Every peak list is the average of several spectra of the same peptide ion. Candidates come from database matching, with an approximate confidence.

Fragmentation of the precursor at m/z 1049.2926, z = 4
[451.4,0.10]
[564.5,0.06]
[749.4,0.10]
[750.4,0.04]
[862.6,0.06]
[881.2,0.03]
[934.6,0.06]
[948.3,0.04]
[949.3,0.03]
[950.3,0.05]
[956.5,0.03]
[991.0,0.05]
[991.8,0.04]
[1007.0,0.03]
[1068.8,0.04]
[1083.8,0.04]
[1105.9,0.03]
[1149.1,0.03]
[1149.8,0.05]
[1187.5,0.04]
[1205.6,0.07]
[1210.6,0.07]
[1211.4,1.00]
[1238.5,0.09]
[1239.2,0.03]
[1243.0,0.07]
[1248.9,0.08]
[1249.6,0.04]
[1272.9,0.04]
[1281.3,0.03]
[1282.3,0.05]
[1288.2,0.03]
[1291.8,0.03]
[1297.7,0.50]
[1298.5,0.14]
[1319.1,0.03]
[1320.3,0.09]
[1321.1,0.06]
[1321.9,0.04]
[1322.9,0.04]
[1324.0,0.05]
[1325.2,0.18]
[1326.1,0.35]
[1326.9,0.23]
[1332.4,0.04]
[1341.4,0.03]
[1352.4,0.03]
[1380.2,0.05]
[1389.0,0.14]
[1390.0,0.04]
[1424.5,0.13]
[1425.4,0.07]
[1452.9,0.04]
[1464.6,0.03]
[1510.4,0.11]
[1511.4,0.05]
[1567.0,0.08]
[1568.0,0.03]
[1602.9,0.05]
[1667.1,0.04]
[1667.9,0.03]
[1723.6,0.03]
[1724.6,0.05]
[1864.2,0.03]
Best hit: (itraq8)-C(cam)LEDAGVSPEEVNYINAHATSTLAGDLAEINAIK(itraq8)
ID confidence: 90%
Molecular formula: C167[13C]14H293N47[15N]2O62S; Intensity explained: 21%; Backbone bonds with an ion: 15 of 33
Identified fragments:
1389.0: b23²⁺
1424.5: b24²⁺
1510.4: b26²⁺
749.4: y4
451.4: y1
1567.0: b27²⁺
564.5: y2
862.6: y5
950.3: b6
1083.8: b17²⁺
1187.5: b19²⁺
991.8: y6
750.4: y4 iso1
1452.9: b25²⁺
1667.1: b29²⁺
1332.4: b22²⁺
1723.6: b30²⁺
1352.4: y23²⁺

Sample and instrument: The origin of the sample is Arabidopsis thaliana. Fragmentation was carried out by CID. Low-resolution MS/MS; allow 0.5 m/z on fragment masses.